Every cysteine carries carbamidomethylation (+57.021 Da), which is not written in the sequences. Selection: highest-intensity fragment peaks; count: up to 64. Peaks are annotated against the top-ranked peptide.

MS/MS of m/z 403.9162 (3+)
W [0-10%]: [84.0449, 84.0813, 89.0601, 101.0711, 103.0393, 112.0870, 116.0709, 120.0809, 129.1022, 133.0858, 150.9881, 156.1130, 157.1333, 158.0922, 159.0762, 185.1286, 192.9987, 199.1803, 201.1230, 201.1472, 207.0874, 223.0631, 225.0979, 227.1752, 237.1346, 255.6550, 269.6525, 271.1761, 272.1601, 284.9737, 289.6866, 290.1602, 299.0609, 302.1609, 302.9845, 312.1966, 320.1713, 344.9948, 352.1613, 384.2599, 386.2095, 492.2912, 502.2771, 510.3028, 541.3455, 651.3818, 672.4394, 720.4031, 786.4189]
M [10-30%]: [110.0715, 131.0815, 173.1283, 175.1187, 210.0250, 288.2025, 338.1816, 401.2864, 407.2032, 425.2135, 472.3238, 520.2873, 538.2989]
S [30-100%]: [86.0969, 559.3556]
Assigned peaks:
175.1187 → y1 +R
288.2025 → y2 +I
401.2864 → y3 +L
201.1472 → y3²⁺
472.3238 → y4 +A
559.3556 → y5 +S
672.4394 → y6 +I
201.1230 → b2 +TV
338.1816 → b3 +H
425.2135 → b4 +S
538.2989 → b5 +L
269.6525 → b5²⁺
651.3818 → b6 +I
158.0922 → y1-NH3
271.1761 → y2-NH3
384.2599 → y3-NH3
541.3455 → y5-H2O
320.1713 → b3-H2O
407.2032 → b4-H2O
520.2873 → b5-H2O
720.4031 → b7-H2O
173.1283 → a2
510.3028 → a5
131.0815 → int. SA-CO
157.1333 → int. AL-CO
159.0762 → int. SA
185.1286 → int. AL
199.1803 → int. LI-CO
207.0874 → int. HS-H2O
225.0979 → int. HS
227.1752 → int. LI
237.1346 → int. VH
272.1601 → int. ISA
86.0969 → immonium L/I
110.0715 → immonium H
112.0870 → immonium R-NH3
Possible peptides:
#1 TVHSLISALIR 0.99
Modified residues: none; Calculated monoisotopic mass: 1208.7241 Da; Matched intensity: 82%; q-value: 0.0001; Species: Roseburia intestinalis; Stretches of unproven order: T1-V2

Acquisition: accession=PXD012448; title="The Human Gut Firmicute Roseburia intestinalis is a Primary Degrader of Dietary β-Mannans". The origin of the sample is Roseburia intestinalis L1-82. Recorded for this sample: strain: L1-82; genome: PRJNA30005; medium: YCFA with 0.5% glucose; time: mid-exponential phase. Enzyme used for proteolysis: trypsin. For these measurements the instrument was Q Exactive and fragmentation was done by HCD.